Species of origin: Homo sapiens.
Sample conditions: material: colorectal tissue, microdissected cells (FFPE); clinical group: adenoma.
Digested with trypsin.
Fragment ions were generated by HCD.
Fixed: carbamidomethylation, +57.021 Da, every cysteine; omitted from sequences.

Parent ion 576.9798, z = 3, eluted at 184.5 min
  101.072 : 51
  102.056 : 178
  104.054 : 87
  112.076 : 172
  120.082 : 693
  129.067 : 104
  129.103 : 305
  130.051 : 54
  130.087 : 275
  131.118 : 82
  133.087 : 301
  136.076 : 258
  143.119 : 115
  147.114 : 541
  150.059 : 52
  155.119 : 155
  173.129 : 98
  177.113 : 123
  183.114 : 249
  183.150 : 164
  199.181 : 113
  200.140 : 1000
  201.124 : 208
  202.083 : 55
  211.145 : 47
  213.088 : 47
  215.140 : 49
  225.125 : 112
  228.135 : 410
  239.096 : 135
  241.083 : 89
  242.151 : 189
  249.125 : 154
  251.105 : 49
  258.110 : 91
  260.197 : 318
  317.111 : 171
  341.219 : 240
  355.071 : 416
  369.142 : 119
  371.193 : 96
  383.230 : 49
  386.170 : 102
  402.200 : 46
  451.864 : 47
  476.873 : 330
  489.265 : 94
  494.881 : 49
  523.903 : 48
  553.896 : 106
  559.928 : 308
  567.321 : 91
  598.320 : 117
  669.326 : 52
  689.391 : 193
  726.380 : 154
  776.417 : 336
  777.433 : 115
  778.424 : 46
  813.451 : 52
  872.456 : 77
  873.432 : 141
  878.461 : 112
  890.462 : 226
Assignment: NLLQEQLNSLSNDIK, very strong
PTMs: none
Chemical formula: C73H125N21O27
Calculated monoisotopic mass: 1727.9054 Da
Precursor error: +7.0 ppm
Matched intensity: 46%
Bonds covered: 10 of 14
From protein: WD repeat-containing protein 11 (WDR11, Q9BZH6)
Residues: 885-899
Protein's organism: Homo sapiens
Measured neutral mass: 1727.918 Da
Annotated peaks: 101.072 [Imm-Q] | 102.056 [Imm-E] | 129.103 [y1-H2O] | 130.087 [y1-NH3] | 147.114 [y1] | 200.140 [a2] | 228.135 [b2] | 260.197 [y2] | 317.111 [internal-SND] | 341.219 [b3] | 371.193 [internal-LQE] | 386.170 [internal-QEQ] | 402.200 [internal-NSLS] | 489.265 [y4] | 598.320 [b5] | 689.391 [y6] | 726.380 [b6] | 776.417 [y7] | 872.456 [y8-H2O] | 873.432 [y8-NH3] | 890.462 [y8]